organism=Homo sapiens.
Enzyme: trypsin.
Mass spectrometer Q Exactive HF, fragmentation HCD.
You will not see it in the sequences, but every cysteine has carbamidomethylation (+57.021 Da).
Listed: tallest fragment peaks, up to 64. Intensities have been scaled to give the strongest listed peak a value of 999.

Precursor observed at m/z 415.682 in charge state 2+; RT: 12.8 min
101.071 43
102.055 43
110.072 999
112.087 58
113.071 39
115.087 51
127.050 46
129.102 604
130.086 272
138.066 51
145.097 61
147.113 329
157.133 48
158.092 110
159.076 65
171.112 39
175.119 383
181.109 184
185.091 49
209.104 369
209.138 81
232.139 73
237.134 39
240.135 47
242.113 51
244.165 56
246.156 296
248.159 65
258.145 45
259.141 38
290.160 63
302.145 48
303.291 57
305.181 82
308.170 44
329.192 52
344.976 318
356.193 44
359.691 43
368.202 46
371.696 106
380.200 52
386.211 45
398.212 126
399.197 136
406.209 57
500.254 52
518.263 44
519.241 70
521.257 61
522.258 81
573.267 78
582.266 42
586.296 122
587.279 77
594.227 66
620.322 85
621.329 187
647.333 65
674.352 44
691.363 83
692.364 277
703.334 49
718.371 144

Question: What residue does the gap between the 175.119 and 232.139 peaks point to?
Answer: The spacing comes out at 57.020. That corresponds to glycine (G), residue mass 57.021.

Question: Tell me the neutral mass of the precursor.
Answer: 829.349 Da [(m/z − 1.00728) × 2].

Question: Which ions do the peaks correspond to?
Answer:
m/z 175.119: y1 +R
m/z 232.139: y2 +G
m/z 594.227: y5 +DCS
m/z 237.134: b2 +HV
m/z 158.092: y1-NH3
m/z 302.145: y3-NH3
m/z 209.138: a2
m/z 110.072: immonium H
m/z 112.087: immonium R-NH3

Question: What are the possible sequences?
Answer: HVDCSGR (0.85) / another sequence or form (0.15)
Looks chimeric with: HAVSEGTK, charge 2, m/z 414.71; its peaks: y1 147.113, b2 209.104, y2 248.159, y3 305.181, b3 308.170, y5 521.257, y6 620.322, y7 691.363